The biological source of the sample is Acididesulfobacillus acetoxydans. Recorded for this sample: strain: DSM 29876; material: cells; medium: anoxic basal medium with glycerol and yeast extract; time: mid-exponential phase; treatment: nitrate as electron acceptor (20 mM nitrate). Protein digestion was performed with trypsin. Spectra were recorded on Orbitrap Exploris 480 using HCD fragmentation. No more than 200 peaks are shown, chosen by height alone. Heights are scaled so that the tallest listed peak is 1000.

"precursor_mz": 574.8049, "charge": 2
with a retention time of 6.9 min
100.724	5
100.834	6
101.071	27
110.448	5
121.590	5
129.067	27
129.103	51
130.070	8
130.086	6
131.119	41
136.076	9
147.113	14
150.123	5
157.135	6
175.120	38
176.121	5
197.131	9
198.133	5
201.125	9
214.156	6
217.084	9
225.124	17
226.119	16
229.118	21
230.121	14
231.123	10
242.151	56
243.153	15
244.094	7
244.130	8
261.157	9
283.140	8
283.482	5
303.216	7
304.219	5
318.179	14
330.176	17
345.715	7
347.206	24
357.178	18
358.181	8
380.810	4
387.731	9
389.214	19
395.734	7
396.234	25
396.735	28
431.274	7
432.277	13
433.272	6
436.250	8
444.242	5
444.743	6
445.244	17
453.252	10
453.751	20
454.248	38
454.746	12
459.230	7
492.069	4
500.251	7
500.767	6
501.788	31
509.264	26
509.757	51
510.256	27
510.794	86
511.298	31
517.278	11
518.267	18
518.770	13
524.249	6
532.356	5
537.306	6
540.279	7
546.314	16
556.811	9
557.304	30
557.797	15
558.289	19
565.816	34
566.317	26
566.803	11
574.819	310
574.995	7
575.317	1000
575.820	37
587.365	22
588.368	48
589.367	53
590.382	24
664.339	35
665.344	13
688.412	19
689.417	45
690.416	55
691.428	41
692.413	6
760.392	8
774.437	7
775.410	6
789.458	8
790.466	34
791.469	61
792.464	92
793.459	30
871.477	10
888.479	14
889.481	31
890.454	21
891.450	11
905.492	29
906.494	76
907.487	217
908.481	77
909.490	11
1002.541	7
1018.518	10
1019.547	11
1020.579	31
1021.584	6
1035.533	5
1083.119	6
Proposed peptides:
- LQDKFQAGNK (prob. 0.90)
Modified residues: none | Elemental formula: C50H81N15O16 | Calculated mass: 1147.5986 Da | Matched intensity: 12% | Backbone bonds with an ion: 9 of 9 | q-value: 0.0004 | Neutral mass: 1147.595 Da
Ions assigned: 101.071 imm Q, 129.103 y1-18, 130.086 y1-17, 147.113 y1, 214.156 a2, 225.124 b2-17, 242.151 b2, 243.153 b2+i, 244.130 y2-17, 261.157 y2, 318.179 y3, 357.178 b3, 358.181 b3+i, 389.214 y4, 500.251 y5-17, 509.264 y9-18(2+), 509.757 y9-17(2+), 510.256 y9-17(2+)+i, 517.278 y5, 518.267 y9(2+), 518.770 y9(2+)+i, 664.339 y6, 665.344 y6+i, 775.410 y7-17, 1035.533 y9
Another precursor seems to contribute: GALDTTGVQKR (2+), giving 129.067 b2, 175.120 y1, 303.216 y2, 431.274 y3, 587.365 y5, 688.412 y6, 789.458 y7